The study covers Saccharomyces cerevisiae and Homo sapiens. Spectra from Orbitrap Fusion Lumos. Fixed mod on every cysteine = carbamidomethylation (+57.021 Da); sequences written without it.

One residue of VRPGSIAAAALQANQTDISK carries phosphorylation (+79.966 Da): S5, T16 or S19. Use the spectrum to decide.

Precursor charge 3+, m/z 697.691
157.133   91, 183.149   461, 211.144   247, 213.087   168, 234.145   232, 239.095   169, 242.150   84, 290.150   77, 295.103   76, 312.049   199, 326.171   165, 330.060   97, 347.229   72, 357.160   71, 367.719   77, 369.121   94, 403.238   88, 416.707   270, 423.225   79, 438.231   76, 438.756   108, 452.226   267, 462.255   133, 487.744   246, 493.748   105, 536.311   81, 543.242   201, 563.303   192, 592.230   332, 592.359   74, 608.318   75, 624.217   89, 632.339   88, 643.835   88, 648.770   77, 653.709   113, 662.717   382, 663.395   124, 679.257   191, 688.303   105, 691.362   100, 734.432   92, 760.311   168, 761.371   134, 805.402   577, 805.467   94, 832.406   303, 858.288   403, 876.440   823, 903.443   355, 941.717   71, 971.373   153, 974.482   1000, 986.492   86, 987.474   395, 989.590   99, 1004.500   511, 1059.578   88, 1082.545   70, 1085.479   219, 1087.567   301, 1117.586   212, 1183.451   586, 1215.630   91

The modification must be on S5, not on T16, to fit y7 at 805.402, y8 at 876.440 and b10 at 974.482. With the modification on S5 there is a fit to y7 at 805.402, y8 at 876.440 and b10 at 974.482; with it on S19 there is not. The site turns out to be S5: VRPGS(ph)IAAAALQANQTDISK.

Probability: 99%
Peak assignments: 234.145 (y2), 242.150 (int(LQ)), 347.229 (y3), 367.719 (b8-H3PO4++), 403.238 (b9-H3PO4++), 416.707 (b8++), 438.756 (b10-H3PO4++), 452.226 (b9++), 462.255 (y4), 487.744 (b10++), 493.748 (y9-H2O++), 563.303 (y5), 592.359 (b6-H3PO4), 608.318 (b12++), 643.835 (b13++), 663.395 (b7-H3PO4), 691.362 (y6), 734.432 (b8-H3PO4), 761.371 (b7), 805.402 (y7), 805.467 (b9-H3PO4), 832.406 (b8), 876.440 (y8), 903.443 (b9), 974.482 (b10), 986.492 (y9-H2O), 987.474 (y9-NH3), 989.590 (b11-H3PO4), 1004.500 (y9), 1059.578 (a11), 1087.567 (b11), 1117.586 (y10), 1215.630 (b12)